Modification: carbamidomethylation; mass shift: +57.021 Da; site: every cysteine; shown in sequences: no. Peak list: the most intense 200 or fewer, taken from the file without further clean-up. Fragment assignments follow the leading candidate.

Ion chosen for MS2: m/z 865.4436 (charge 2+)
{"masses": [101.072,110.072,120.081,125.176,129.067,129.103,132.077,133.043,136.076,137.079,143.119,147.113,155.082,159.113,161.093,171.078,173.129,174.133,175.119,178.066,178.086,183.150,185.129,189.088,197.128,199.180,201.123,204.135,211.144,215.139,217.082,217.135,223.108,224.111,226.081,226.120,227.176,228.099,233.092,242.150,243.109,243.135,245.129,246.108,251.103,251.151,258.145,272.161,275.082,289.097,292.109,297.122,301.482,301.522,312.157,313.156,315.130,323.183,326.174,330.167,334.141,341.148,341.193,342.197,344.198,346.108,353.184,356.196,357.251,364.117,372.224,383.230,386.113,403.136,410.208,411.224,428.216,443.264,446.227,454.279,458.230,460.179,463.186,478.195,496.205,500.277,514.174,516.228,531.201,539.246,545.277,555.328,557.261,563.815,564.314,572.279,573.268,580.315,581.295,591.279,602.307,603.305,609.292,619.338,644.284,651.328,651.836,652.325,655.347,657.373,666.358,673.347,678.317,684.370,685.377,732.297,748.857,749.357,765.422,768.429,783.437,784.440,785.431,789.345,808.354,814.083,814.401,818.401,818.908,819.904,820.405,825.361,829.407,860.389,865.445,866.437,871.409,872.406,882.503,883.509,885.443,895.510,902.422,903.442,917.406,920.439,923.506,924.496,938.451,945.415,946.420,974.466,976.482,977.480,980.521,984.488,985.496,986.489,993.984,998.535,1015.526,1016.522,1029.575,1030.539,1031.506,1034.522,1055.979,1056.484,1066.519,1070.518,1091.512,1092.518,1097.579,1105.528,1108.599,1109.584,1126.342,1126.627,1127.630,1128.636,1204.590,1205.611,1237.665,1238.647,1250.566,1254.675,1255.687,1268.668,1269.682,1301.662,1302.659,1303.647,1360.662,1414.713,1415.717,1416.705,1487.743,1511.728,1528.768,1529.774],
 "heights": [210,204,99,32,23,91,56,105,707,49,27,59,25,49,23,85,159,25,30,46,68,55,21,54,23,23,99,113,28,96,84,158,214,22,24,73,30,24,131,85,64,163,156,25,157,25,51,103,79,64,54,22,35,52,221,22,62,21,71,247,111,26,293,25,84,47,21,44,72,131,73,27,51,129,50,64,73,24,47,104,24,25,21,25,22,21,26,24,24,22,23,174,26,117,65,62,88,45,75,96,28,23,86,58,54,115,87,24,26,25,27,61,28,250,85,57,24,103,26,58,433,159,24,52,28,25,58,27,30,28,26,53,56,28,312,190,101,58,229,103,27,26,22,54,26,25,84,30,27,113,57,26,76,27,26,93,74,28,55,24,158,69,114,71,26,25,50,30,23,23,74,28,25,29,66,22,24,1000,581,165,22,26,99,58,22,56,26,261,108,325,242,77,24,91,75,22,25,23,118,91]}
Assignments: H immonium = 110.07 | F immonium = 120.08 | y1-18 = 129.10 | Y immonium = 136.08 | Y immonium iso1 = 137.08 | y1 = 147.11 | a2 = 215.14 | b2 = 243.14 | b3-18 = 312.16 | internal PLD = 326.17 | b3 = 330.17 | y3 = 357.25 | b4-18 = 411.22 | y11^2 = 651.33 | y11^2 iso1 = 651.84 | y5 = 657.37 | b12-18^2 = 678.32 | y7 = 829.41 | prec^2 = 865.45 | y8 = 976.48 | y8 iso1 = 977.48 | y9 = 1091.51 | y9 iso1 = 1092.52 | y10 = 1204.59 | y11 = 1301.66 | y11 iso1 = 1302.66 | y13 = 1487.74
Proposed sequence: LESVPLDFGDYHPLK
ID confidence: 0.99
Elemental formula: C81H120N18O24; Monoisotopic mass: 1728.8723 Da; Matched intensity: 22%; Backbone bonds with an ion: 10 of 14; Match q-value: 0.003; Organism: Gallus gallus; Measured neutral mass: 1728.873 Da

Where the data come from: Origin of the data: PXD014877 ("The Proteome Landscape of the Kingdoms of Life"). Sample details: organism: Gallus gallus; fraction: high-pH fraction 7. Digestion: trypsin. These are HCD spectra acquired on Q Exactive.